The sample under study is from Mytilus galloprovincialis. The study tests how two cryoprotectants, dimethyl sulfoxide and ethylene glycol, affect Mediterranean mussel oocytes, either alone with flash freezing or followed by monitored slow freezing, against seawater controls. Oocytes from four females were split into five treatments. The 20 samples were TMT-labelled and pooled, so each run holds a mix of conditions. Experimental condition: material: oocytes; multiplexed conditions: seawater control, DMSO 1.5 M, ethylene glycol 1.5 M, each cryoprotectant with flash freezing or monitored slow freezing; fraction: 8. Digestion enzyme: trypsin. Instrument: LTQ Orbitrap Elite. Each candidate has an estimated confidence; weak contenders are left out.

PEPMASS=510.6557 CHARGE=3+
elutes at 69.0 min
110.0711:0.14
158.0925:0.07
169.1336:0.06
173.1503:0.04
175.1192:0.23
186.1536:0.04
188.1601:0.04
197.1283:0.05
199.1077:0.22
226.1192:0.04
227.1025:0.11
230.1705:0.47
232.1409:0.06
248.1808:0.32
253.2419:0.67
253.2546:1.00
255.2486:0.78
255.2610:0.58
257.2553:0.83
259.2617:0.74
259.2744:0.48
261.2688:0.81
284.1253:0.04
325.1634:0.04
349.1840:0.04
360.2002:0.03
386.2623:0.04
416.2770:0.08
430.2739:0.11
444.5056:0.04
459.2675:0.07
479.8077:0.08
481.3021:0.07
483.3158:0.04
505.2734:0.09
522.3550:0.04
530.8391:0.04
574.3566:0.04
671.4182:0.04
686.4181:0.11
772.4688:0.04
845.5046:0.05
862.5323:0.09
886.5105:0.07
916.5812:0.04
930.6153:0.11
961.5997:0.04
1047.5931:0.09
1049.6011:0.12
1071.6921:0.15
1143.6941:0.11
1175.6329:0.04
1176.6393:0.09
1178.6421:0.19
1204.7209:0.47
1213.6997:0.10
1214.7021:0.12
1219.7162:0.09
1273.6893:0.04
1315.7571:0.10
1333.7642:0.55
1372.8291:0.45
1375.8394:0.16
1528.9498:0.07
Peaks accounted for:
| m/z | ion |
|---|---|
| 175.1192 | y_1 +R |
| 232.1409 | y_2 +G |
| 360.2002 | y_3 +Q |
| 459.2675 | y_4 +V |
| 671.4182 | y_6 +VI |
| 772.4688 | y_7 +T |
| 886.5105 | y_8 +N |
| 430.2739 | b_4^2+ |
| 479.8077 | b_5^2+ +V |
| 1071.6921 | b_6 +I |
| 158.0925 | y_1-NH3 |
| 230.1705 | intact tag |
Candidates:
1. [TMT6plex]-GK[TMT6plex]NTVIVQGR | fairly high
Elemental formula: C61[13C]8H122N18[15N]2O18
Error: -0.2 ppm
Matched intensity: 12%
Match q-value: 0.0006
Protein: Large subunit ribosomal protein L18e (MGAL_10B006662, A0A8B6FZD9)
Position in protein: 133-142
Taxon: Mytilus galloprovincialis
Measured neutral mass: 1528.945 Da
Order not shown by the fragments: G1-K2